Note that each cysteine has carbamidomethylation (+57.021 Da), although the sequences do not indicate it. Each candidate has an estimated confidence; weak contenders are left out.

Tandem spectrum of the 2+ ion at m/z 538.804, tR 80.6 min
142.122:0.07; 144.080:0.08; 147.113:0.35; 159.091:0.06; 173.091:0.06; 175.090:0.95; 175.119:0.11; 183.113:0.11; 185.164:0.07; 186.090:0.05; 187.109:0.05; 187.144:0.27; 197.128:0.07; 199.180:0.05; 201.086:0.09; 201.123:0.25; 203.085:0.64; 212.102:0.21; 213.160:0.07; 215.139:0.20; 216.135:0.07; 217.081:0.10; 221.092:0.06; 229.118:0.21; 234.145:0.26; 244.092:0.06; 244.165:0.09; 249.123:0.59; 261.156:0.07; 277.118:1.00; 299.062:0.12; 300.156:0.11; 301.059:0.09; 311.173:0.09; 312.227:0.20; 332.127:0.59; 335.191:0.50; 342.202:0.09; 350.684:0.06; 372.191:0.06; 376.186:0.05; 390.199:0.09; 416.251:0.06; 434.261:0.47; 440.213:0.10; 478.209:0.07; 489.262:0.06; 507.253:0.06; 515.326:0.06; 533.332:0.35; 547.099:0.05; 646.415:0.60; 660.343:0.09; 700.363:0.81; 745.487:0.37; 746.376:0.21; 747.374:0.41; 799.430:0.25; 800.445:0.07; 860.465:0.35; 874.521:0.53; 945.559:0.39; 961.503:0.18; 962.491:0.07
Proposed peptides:
* MAEVLVVTSK [firm, 99%]
PTMs: none
Chemical formula: C47H85N11O15S
Bond coverage: 9 of 9
Assignments:
y1 147.113
int AE-CO 173.091
a2 175.090
int VT-H2O 183.113
int VL-CO 185.164
int AE 201.086
int VT 201.123
b2 203.085
int VL 213.160
y2-H2O 216.135
int EV 229.118
y2 234.145
int AEV 300.156
int VLV 312.227
b3 332.127
y3 335.191
int EVL 342.202
y4-H2O 416.251
y4 434.261
y5-H2O 515.326
y5 533.332
y6 646.415
y7 745.487
y8 874.521
y9 945.559

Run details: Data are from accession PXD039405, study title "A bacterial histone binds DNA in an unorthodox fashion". Sample details: organism: Bdellovibrio bacteriovorus; material: cells; extract: whole cell extract; method: Q Exactive, HCD, 120 min gradient. Proteins were proteolysed with trypsin. Dissociation method: HCD.